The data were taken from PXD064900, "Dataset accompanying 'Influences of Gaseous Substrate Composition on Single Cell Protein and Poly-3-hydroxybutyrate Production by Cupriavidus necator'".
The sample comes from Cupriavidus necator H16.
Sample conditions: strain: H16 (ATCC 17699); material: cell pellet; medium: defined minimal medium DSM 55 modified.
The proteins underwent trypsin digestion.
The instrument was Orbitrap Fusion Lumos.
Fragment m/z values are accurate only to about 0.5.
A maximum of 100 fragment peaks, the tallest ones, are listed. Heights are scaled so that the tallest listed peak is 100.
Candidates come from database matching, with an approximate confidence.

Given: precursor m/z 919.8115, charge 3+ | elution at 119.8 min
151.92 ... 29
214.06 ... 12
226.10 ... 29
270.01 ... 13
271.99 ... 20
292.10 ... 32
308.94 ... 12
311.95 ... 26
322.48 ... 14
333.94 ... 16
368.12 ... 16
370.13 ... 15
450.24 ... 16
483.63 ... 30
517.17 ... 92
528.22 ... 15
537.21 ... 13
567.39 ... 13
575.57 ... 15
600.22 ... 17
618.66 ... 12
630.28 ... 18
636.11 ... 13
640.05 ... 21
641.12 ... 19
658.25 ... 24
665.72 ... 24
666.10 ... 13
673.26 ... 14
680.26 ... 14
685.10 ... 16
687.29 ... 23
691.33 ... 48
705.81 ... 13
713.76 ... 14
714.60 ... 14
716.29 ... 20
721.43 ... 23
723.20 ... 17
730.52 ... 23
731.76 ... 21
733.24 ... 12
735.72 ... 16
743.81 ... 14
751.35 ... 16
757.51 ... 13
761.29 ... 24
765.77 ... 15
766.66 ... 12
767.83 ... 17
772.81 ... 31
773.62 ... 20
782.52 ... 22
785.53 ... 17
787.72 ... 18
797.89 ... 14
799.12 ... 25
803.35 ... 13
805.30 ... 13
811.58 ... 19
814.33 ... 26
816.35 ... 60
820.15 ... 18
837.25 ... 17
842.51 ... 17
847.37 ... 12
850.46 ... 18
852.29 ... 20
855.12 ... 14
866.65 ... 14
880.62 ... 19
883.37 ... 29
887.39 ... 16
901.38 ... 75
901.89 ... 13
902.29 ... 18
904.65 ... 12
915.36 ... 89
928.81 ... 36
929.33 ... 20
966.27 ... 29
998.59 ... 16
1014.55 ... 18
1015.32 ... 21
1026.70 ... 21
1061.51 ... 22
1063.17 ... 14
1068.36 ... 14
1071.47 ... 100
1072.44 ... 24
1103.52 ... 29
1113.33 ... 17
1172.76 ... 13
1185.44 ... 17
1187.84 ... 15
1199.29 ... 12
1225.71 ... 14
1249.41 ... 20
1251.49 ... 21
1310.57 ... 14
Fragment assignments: 271.99 = b3 | 517.17 = y5 | 528.22 = b10^2 | 673.26 = b6-H2O | 687.29 = y7 | 691.33 = b6 | 816.35 = y8 | 852.29 = y18^2 | 883.37 = b8-H2O | 901.38 = b8 | 915.36 = y9 | 928.81 = y20^2 | 1014.55 = y10 | 1071.47 = y11 | 1072.44 = y11 M+1
Proposed peptide: TGLYKQPLPGGLGM[Oxidation]EGAGVVEAVGEGVR
ID confidence: confident
Next best: none close
Mods: oxidation on M14
Calculated monoisotopic mass: 2756.4167 Da
Mass error: -1.5 ppm
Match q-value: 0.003
From protein: Quinone oxidoreductase (H16_A0933, Q0KD42)
Precursor neutral mass: 2756.413 Da
Residues whose order the peaks leave open: T1-L3, Y4-Q6, P7-L8, P9-G10, G11-A17, A22-V23, G24-R28